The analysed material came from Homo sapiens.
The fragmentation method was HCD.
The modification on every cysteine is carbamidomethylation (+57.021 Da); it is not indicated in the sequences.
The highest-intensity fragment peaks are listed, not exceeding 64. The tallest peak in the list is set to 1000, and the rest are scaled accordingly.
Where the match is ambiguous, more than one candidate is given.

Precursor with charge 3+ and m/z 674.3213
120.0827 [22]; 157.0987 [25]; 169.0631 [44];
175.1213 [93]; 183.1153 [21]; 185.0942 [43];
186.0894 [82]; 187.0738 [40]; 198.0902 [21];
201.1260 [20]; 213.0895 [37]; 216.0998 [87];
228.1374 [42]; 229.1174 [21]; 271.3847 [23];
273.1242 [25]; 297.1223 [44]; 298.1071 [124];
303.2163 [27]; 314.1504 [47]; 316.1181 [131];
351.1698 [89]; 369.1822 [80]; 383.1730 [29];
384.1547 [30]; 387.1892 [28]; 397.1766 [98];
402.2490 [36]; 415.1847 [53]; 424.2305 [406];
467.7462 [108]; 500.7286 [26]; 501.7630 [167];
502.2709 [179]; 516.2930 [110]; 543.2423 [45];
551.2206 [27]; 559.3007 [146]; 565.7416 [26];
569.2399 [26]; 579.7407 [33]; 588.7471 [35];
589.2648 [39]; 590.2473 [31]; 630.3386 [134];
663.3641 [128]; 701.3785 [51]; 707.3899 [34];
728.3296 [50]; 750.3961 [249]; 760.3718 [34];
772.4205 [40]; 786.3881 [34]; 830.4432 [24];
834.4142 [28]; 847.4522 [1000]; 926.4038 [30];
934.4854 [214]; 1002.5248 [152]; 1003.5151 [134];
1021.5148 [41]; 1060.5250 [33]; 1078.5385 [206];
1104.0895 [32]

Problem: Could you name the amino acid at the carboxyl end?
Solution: The residue is arginine (R).

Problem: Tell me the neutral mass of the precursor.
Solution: In daltons, 2019.942, from (m/z − 1.00728) × 3.

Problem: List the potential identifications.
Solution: EGEVQGQSQGSSPSFNNLR
Match probability: 99%

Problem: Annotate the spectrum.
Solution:
y1: 175.1213
y3: 402.2490
y4: 516.2930
y5: 663.3641
y6: 750.3961
y7: 847.4522
y7++: 424.2305
y8: 934.4854
y8++: 467.7462
y9: 1021.5148
y10: 1078.5385
b2: 187.0738
b3: 316.1181
b4: 415.1847
b5: 543.2423
b7: 728.3296
y9-H2O: 1003.5151
y10-H2O: 1060.5250
b2-H2O: 169.0631
b3-H2O: 298.1071
b4-H2O: 397.1766
b9-NH3: 926.4038
a4: 387.1892
int SP-CO: 157.0987
int SP: 185.0942
int QG: 186.0894
int QS-H2O: 198.0902
int QS: 216.0998
int VQ: 228.1374
int GQS: 273.1242
int QGQ: 314.1504
imm F: 120.0827